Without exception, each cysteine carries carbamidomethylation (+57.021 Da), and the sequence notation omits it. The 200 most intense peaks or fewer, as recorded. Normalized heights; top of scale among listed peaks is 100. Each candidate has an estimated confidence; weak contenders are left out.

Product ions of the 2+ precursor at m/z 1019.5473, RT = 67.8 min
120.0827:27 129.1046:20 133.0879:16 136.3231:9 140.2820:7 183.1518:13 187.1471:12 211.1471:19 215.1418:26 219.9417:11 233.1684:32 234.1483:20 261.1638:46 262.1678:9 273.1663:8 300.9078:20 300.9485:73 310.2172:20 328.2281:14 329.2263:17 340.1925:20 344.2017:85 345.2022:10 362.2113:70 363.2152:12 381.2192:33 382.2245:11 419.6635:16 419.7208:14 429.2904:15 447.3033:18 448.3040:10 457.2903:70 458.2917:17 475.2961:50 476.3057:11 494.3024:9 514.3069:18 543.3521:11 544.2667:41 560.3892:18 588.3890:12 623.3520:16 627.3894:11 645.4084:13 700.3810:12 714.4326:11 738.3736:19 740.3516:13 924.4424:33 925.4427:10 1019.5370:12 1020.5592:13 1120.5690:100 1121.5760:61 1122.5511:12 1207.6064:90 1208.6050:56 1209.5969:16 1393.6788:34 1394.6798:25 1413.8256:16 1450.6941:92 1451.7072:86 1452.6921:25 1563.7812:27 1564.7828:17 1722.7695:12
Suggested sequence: FITLLGWSPVGEDEIFSK 0.99
Modified residues: none
Monoisotopic mass: 2037.0459 Da
Explained intensity: 74%
Source protein: Glutamate--tRNA ligase (gltX, A0AAW8RAL4)
Organism: Carnobacterium divergens
Neutral mass: 2037.080 Da
Termini: one end was not made by the enzyme
Matched peaks: 120.0827 (F immonium), 129.1046 (y1-H2O), 187.1471 (internal IT-CO), 215.1418 (internal IT), 233.1684 (a2), 234.1483 (y2), 261.1638 (b2), 262.1678 (b2 iso1), 310.2172 (internal ITL-H2O), 328.2281 (internal ITL), 344.2017 (b3-H2O), 345.2022 (b3-H2O iso1), 362.2113 (b3), 363.2152 (b3 iso1), 381.2192 (y3), 382.2245 (y3 iso1), 447.3033 (a4), 448.3040 (a4 iso1), 457.2903 (b4-H2O), 458.2917 (b4-H2O iso1), 475.2961 (b4), 494.3024 (y4), 560.3892 (a5), 588.3890 (b5), 623.3520 (y5), 627.3894 (b6-H2O), 645.4084 (b6), 738.3736 (y6), 924.4424 (y8), 925.4427 (y8 iso1), 1019.5370 (parent²⁺), 1120.5690 (y10), 1121.5760 (y10 iso1), 1207.6064 (y11), 1208.6050 (y11 iso1), 1393.6788 (y12), 1394.6798 (y12 iso1), 1450.6941 (y13), 1451.7072 (y13 iso1), 1563.7812 (y14), 1564.7828 (y14 iso1)

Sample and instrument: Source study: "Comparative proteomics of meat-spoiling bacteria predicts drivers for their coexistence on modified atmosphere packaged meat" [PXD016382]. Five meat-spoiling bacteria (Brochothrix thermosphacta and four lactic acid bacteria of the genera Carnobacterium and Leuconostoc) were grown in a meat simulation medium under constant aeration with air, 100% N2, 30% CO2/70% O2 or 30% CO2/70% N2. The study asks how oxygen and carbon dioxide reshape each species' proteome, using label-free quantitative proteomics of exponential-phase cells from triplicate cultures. Proteins were proteolysed with trypsin. The fragmentation method was HCD, and the measurements were made on Q Exactive HF-X.